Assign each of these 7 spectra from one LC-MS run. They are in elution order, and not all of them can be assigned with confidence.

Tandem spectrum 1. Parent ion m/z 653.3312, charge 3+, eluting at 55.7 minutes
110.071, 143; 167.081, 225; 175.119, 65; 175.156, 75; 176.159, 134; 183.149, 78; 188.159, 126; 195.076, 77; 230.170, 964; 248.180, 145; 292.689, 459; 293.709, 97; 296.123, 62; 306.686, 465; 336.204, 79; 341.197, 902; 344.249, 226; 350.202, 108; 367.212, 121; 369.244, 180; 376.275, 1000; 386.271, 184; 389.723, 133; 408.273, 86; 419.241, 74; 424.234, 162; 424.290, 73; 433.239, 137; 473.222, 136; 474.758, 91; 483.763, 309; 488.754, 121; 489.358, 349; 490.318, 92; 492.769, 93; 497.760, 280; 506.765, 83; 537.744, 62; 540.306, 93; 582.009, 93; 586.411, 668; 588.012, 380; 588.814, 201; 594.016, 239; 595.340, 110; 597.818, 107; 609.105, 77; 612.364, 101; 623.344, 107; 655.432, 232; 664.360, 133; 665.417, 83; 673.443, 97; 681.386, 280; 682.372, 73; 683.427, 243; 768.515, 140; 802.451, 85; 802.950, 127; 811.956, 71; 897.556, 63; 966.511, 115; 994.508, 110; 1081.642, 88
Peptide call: [+229.1629]-RPES[+79.9663]PSEIS[+79.9663]PIK[+229.1629]
Match probability: 0.98
Could also be: n/a
Calculated mass: 1956.9729 Da
Explained intensity: 53%
Fragment ions: 230.170: intact tag, 293.709: y3++, 306.686: b3++, 341.197: b4-H3PO4++, 376.275: y1, 386.271: b1, 389.723: b5-H3PO4++, 433.239: b6-H3PO4++, 473.222: b6-H2O++, 489.358: y2, 497.760: b7-H3PO4++, 537.744: b7-H2O++, 586.411: y3, 595.340: b3-NH3, 612.364: b3, 655.432: y4-H3PO4, 681.386: b4-H3PO4, 768.515: y5-H3PO4, 897.556: y6-H3PO4, 994.508: b7-H3PO4, 1081.642: y8-H3PO4

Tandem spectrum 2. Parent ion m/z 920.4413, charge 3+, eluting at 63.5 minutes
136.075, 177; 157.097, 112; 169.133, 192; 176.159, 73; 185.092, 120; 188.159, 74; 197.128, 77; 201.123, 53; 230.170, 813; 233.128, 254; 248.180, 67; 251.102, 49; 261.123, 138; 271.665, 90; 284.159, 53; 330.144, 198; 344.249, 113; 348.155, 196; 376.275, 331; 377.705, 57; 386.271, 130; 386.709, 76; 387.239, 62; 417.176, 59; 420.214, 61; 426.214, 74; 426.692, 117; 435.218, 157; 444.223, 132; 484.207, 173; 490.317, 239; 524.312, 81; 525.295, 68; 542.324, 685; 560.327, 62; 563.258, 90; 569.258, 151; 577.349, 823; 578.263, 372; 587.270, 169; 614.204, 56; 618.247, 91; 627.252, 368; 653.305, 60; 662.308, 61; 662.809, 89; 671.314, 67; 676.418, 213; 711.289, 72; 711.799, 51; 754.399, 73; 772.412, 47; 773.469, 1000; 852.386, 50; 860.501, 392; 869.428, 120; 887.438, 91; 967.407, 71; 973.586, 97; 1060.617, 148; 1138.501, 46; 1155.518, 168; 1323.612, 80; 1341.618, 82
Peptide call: [+229.1629]-RSS[+79.9663]PDDGNDVSPYSLSPVSNK[+229.1629]
Match probability: 0.75
Could also be: [+229.1629]-RS[+79.9663]SPDDGNDVSPYSLSPVSNK[+229.1629] (0.15)
Fragment ions under the best match: 136.075: imm Y, 157.097: int SP-CO, 169.133: int PV-CO, 185.092: int SP, 197.128: int PV, 201.123: int SL, 230.170: intact tag, 233.128: int PY-CO, 251.102: int YS, 261.123: int PY, 271.665: b3-H3PO4++, 284.159: int VSP, 330.144: int SPY-H2O, 348.155: int SPY, 376.275: y1, 377.705: b5-H3PO4++, 386.271: b1, 387.239: y5++, 426.692: b5++, 435.218: b6-H3PO4++, 484.207: b6++, 490.317: y2, 542.324: b3-H3PO4, 560.327: y3-NH3, 577.349: y3, 578.263: b9-H3PO4++, 614.204: int PDDGND, 618.247: b9-H2O++, 627.252: b9++, 671.314: b11-H3PO4++, 676.418: y4, 754.399: b5-H3PO4, 773.469: y5, 852.386: b5, 860.501: y6, 869.428: b6-H3PO4, 967.407: b6, 973.586: y7, 1060.617: y8, 1155.518: b9-H3PO4, 1341.618: b11-H3PO4

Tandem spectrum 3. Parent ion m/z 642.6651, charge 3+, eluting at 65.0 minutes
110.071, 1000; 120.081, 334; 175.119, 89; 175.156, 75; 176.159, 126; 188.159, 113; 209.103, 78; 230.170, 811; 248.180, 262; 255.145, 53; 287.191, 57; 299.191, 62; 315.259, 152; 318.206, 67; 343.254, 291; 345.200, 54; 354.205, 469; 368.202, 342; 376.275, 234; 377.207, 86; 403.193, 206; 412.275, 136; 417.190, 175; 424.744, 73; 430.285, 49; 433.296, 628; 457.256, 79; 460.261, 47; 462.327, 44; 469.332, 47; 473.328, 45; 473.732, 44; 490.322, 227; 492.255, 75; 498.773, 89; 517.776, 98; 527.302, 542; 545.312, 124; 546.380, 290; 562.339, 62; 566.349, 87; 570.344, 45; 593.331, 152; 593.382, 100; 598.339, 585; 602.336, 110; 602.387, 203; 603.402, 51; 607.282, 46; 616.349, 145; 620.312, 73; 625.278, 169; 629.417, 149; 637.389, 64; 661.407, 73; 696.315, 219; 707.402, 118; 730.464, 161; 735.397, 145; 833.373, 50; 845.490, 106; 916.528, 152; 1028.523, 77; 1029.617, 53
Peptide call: [+229.1629]-IS[+79.9663]DAHLADTM[+15.9949]IGK[+229.1629]
Match probability: 0.99
Could also be: n/a
Calculated mass: 1924.9735 Da
Explained intensity: 61%
Fragment ions: 110.071: imm H, 209.103: int AH, 230.170: intact tag, 315.259: a1, 343.254: b1, 368.202: b5-H3PO4++, 376.275: y1, 412.275: b2-H3PO4, 417.190: b5++, 424.744: b6-H3PO4++, 433.296: y2, 460.261: b7-H3PO4++, 473.732: b6++, 517.776: b8-H3PO4++, 527.302: b3-H3PO4, 546.380: y3, 598.339: b4-H3PO4, 625.278: b3, 629.417: y4-CH4SO, 696.315: b4, 730.464: y5-CH4SO, 735.397: b5-H3PO4, 833.373: b5, 845.490: y6-CH4SO, 916.528: y7-CH4SO, 1029.617: y8-CH4SO

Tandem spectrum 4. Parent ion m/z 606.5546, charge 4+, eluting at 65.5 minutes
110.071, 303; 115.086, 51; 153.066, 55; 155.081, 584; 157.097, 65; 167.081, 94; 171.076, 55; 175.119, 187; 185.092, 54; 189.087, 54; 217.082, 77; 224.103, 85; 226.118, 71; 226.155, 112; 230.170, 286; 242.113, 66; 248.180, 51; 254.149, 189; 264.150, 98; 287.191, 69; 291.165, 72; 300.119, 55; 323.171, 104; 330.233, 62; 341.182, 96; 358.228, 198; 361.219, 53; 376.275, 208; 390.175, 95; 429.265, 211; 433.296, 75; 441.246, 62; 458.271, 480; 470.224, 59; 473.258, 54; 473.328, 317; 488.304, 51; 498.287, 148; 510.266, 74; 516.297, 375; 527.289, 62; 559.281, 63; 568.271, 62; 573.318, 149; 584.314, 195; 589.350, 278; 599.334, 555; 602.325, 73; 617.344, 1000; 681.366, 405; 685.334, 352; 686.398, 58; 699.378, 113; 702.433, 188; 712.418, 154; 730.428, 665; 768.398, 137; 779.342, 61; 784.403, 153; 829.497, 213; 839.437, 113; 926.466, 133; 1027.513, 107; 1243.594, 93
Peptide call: [+229.1629]-GAASTLVPGVSETSASPGS[+79.9663]PSVR
Match probability: 0.99
Could also be: n/a
Calculated mass: 2422.1944 Da
Explained intensity: 76%
Fragment ions: 155.081: int PG, 157.097: int GV, 167.081: int SP-H2O, 171.076: int ST-H2O, 175.119: y1, 185.092: int SP, 189.087: int ST, 217.082: int SE, 224.103: int SPG-H2O, 230.170: intact tag, 242.113: int SPG, 254.149: int VPG, 264.150: y5-H3PO4++, 287.191: b1, 330.233: a2, 341.182: int PGVS, 358.228: b2, 361.219: y3, 390.175: y7++, 429.265: b3, 441.246: y4-NH3, 458.271: y4, 470.224: int PGVSE, 488.304: a4, 498.287: b4-H2O, 516.297: b4, 527.289: y5-H3PO4, 584.314: y6-H3PO4, 589.350: a5, 599.334: b5-H2O, 617.344: b5, 681.366: y7-H3PO4, 702.433: a6, 712.418: b6-H2O, 730.428: b6, 768.398: y8-H3PO4, 779.342: y7, 829.497: b7, 839.437: y9-H3PO4, 926.466: y10-H3PO4, 1027.513: y11-H3PO4, 1243.594: y13-H3PO4

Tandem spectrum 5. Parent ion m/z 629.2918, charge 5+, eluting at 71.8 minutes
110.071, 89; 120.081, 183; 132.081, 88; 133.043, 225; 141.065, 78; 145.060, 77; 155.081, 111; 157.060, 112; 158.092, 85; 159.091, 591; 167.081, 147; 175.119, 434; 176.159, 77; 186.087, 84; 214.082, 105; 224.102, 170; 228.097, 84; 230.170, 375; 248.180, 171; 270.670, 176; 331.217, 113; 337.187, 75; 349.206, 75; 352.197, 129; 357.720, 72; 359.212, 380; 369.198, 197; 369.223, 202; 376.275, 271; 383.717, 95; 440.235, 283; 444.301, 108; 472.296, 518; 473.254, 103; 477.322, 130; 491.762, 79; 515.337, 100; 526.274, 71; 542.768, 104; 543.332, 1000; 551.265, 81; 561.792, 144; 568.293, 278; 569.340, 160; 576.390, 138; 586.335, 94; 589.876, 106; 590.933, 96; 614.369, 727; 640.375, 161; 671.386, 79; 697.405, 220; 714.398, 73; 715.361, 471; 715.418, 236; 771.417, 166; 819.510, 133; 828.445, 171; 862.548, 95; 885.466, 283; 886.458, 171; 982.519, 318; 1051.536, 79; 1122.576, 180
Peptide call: [+229.1629]-EIAATC[+57.0215]SGTEWGQSSGAAS[+79.9663]PGLFQAGHR
Match probability: 0.99
Could also be: n/a
Calculated mass: 3141.4178 Da
Explained intensity: 68%
Fragment ions: 110.071: imm H, 120.081: imm F, 133.043: imm C(cam), 145.060: int SG, 155.081: int PG, 158.092: y1-NH3, 159.091: imm W, 175.119: y1, 186.087: int GQ, 230.170: intact tag, 331.217: a1, 359.212: b1, 369.198: y3, 440.235: y4, 444.301: a2, 472.296: b2, 491.762: y9++, 515.337: a3, 526.274: y10-H3PO4++, 543.332: b3, 551.265: y5-NH3, 561.792: y11-H3PO4++, 568.293: y5, 614.369: b4, 697.405: b5-H2O, 715.361: y6, 715.418: b5, 828.445: y7, 885.466: y8, 982.519: y9, 1051.536: y10-H3PO4, 1122.576: y11-H3PO4

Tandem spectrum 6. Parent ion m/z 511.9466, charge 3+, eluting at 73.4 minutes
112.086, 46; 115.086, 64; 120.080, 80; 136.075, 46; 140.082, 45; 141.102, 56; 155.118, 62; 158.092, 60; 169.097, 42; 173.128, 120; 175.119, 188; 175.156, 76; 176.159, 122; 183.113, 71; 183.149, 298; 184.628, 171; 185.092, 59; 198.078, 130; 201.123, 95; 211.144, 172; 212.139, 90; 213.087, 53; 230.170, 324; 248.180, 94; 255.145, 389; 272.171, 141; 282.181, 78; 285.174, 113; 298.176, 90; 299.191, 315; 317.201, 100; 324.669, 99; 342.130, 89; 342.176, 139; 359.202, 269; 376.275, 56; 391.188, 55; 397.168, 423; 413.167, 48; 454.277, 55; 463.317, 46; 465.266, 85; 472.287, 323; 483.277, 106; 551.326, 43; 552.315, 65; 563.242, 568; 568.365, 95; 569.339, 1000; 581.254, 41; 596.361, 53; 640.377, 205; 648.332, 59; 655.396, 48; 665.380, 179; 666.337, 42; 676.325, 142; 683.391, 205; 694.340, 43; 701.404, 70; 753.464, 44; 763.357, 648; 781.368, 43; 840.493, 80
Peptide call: [+229.1629]-S[+79.9663]PSLSLAPLSPR
Match probability: 0.99
Could also be: n/a
Calculated mass: 1532.8166 Da
Explained intensity: 74%
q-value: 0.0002
Fragment ions: 112.086: imm R-NH3, 141.102: int AP-CO, 158.092: y1-NH3, 169.097: int AP, 173.128: int SL-CO, 175.119: y1, 183.113: int SL-H2O, 183.149: int PL-CO, 185.092: int PS, 201.123: int SL, 211.144: int PL, 230.170: intact tag, 255.145: y2-NH3, 272.171: y2, 282.181: int LAP, 285.174: y5++, 298.176: int PSL, 342.176: y3-NH3, 359.202: y3, 397.168: b1, 454.277: y4-H2O, 472.287: y4, 483.277: b3-H3PO4, 551.326: y5-H2O, 552.315: y5-NH3, 563.242: b3-H2O, 569.339: y5, 581.254: b3, 596.361: b4-H3PO4, 640.377: y6, 666.337: a4, 676.325: b4-H2O, 683.391: b5-H3PO4, 694.340: b4, 753.464: y7, 763.357: b5-H2O, 781.368: b5, 840.493: y8

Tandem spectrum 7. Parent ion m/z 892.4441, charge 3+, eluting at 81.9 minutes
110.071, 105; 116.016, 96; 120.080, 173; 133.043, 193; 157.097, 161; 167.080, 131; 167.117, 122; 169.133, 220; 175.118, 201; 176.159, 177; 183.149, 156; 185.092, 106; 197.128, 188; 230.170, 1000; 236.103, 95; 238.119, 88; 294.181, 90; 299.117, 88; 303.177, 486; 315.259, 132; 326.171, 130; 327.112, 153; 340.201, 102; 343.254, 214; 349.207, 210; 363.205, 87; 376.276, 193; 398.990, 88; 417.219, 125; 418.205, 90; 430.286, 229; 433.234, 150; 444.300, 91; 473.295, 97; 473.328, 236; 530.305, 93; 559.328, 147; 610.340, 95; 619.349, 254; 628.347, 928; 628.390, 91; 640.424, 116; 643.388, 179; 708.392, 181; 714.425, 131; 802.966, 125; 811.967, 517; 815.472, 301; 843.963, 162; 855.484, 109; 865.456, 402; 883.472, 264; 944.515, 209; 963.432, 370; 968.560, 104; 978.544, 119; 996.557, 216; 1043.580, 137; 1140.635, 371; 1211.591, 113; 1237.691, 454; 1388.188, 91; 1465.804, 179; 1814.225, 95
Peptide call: [+229.1629]-LSES[+79.9663]PASLPSC[+57.0215]PPVETALINQR
Match probability: 0.90
Could also be: n/a
Calculated mass: 2674.3240 Da
Explained intensity: 62%
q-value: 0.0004
Fragment ions: 133.043: imm C(cam), 157.097: int PS-CO, 167.080: int PS-H2O, 169.133: int PV-CO, 175.118: y1, 185.092: int PS, 197.128: int PV, 230.170: intact tag, 294.181: int PPV, 303.177: y2, 315.259: a1, 326.171: int PVE, 343.254: b1, 349.207: y6-NH3++, 417.219: y3, 430.286: b2, 530.305: y4, 559.328: b3, 610.340: y11-H2O++, 619.349: y11++, 628.347: b4-H3PO4, 643.388: y5, 714.425: y6, 815.472: y7, 883.472: b7-H3PO4, 944.515: y8, 963.432: b7-H2O, 996.557: b8-H3PO4, 1043.580: y9, 1140.635: y10, 1237.691: y11

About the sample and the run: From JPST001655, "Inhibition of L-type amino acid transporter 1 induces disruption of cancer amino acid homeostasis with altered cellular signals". Sample species: Homo sapiens. Conditions of this sample: material: biliary tract cancer cells; strain: KKU-213; time: 30 min; extract: Fe(III)-IMAC phosphopeptide enrichment. enzyme=trypsin. Instrument = Q Exactive.